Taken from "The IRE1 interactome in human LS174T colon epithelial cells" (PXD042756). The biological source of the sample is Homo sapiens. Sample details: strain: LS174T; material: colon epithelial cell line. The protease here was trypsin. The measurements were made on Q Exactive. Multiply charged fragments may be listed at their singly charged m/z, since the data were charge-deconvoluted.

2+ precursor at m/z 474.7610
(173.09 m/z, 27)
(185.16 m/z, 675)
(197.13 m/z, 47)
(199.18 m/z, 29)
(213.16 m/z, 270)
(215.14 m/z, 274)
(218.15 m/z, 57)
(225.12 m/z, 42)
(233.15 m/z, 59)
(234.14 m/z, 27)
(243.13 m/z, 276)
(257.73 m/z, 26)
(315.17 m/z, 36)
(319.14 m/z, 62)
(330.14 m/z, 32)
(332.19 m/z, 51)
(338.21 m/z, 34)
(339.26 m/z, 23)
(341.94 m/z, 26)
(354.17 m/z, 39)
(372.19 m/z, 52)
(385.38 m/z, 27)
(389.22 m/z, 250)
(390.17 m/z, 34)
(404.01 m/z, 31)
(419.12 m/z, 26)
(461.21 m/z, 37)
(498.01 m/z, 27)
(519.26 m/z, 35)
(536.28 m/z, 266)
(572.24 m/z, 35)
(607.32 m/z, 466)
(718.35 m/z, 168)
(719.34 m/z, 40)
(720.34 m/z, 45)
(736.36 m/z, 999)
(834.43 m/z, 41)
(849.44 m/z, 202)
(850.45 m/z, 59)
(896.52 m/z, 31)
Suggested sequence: VLEAFGNAK (99%)
Theoretical neutral mass: 947.5076 Da; Precursor mass error: -0.2 ppm; Explained intensity: 85%; Bond coverage: 7 of 8; Residues whose order the peaks leave open: A8-K9
Ion assignments: 185.16 [a2] | 213.16 [b2] | 215.14 [LE-CO internal] | 218.15 [y2] | 225.12 [LE-H2O internal] | 243.13 [LE internal] | 315.17 [y3-NH3] | 319.14 [FGN internal] | 332.19 [y3] | 372.19 [y4-NH3] | 389.22 [y4] | 519.26 [y5-NH3] | 536.28 [y5] | 607.32 [y6] | 718.35 [y7-H2O] | 719.34 [y7-NH3] | 736.36 [y7] | 849.44 [y8]